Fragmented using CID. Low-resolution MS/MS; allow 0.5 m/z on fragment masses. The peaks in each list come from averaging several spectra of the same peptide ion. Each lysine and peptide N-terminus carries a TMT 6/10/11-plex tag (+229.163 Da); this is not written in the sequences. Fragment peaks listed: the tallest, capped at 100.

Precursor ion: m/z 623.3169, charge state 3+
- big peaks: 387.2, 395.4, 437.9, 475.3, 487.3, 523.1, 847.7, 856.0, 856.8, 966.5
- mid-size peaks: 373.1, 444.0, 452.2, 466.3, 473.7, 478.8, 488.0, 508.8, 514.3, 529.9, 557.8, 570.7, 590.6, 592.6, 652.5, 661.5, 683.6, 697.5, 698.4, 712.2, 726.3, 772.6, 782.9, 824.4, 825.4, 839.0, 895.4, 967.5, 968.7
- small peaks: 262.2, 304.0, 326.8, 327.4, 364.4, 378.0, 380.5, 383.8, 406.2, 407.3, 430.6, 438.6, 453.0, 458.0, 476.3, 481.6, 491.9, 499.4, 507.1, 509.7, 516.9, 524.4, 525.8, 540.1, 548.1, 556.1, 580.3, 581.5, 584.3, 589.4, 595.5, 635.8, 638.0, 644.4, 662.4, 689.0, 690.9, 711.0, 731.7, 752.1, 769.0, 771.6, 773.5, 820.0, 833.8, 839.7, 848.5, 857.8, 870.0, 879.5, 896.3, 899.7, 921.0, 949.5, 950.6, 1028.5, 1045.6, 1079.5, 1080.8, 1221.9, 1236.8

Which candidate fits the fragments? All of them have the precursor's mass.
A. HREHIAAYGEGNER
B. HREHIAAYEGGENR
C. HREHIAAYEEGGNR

Answer: A (HREHIAAYGEGNER). The counts of b and y ions that match are 19 for A, 17 for B and 14 for C.

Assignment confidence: 0.99
Assigned peaks:
y4	475.3
y6	661.5
y7	824.4
y8	895.4
y9	966.5
y10	1079.5
b2++	262.2
b3	652.5
b3++	326.8
b4++	395.4
b6++	487.3
b7++	523.1
b10++	697.5
b11++	726.3
b12++	782.9
b13++	847.7
y6-NH3	644.4
b8-H2O++	595.5
y4 M+1	476.3
y6 M+1	662.4
y7 M+1	825.4
y8 M+1	896.3
y9 M+1	967.5